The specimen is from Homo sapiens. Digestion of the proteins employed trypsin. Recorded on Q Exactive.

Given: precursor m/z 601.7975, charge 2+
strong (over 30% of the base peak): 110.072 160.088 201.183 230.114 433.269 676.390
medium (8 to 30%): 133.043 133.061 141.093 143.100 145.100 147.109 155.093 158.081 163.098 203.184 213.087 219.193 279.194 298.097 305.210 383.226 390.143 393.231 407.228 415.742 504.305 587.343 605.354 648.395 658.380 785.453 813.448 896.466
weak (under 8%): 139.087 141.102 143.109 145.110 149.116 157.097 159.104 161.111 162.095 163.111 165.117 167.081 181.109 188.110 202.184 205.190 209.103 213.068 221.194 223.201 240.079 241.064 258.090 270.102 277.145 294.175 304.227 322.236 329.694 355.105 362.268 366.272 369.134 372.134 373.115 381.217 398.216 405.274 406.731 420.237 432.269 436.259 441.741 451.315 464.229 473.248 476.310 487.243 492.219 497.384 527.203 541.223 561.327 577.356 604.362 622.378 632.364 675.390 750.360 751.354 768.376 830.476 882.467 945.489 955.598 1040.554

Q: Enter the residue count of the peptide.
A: A total of 8 residues.

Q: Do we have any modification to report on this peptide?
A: Yes. To report: an iTRAQ 8-plex tag on the N-terminus and carbamidomethylation on C6.

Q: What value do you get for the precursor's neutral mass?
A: By the relation M = (m/z − 1.00728) × 2, M is 1201.580 Da.

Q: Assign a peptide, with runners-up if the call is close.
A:
* (itraq8)-QATAHC(cam)PN	99%

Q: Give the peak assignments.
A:
* 110.072 = imm H
* 230.114 = y2
* 676.390 = b4
* 433.269 = b1
* 605.354 = b3
* 587.343 = b3-H2O
* 504.305 = b2
* 133.043 = imm C(cam)
* 213.087 = y2-NH3
* 658.380 = b4-H2O
* 407.228 = b5^2
* 133.061 = y1
* 813.448 = b5
* 785.453 = a5
* 390.143 = y3
* 298.097 = int HC(cam)
* 648.395 = a4
* 305.210 = tag ion
* 372.134 = y3-H2O
* 258.090 = int C(cam)P
* 181.109 = int AH-CO
* 373.115 = y3-NH3
* 476.310 = a2
* 405.274 = a1
* 209.103 = int AH
* 487.243 = b6^2
* 270.102 = int HC(cam)-CO
* 577.356 = a3
* 527.203 = y4
* 369.134 = int AHC(cam)